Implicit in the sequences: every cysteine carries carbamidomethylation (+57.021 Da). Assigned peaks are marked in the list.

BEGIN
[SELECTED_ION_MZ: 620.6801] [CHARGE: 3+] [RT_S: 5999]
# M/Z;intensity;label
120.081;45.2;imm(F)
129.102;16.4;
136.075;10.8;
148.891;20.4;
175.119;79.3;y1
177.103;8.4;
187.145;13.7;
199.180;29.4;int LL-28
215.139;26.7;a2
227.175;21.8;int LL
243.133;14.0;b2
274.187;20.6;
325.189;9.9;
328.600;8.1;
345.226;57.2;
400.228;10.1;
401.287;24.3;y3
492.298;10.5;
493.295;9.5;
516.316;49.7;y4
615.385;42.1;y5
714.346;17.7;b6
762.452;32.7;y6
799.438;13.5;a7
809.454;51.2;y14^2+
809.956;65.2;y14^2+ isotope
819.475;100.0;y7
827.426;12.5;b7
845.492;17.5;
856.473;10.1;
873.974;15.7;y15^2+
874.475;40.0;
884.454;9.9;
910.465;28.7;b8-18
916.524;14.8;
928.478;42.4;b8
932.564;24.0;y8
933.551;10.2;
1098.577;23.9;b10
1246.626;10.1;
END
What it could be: {"LEGEREITLGFVDLLR": 0.99}
Mods: none; Error: +1.7 ppm; Matched intensity: 71%; Measured neutral mass: 1859.018 Da; Order not fixed by the main ion series: G3-E6

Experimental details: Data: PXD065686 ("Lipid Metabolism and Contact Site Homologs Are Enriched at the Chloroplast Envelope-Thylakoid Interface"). Origin (species): Lathyrus oleraceus. Sample conditions: material: chloroplast membrane fraction; extract: sucrose gradient membrane fraction, in-gel tryptic digest. Proteolysis was carried out with trypsin. Instrument = Orbitrap Eclipse.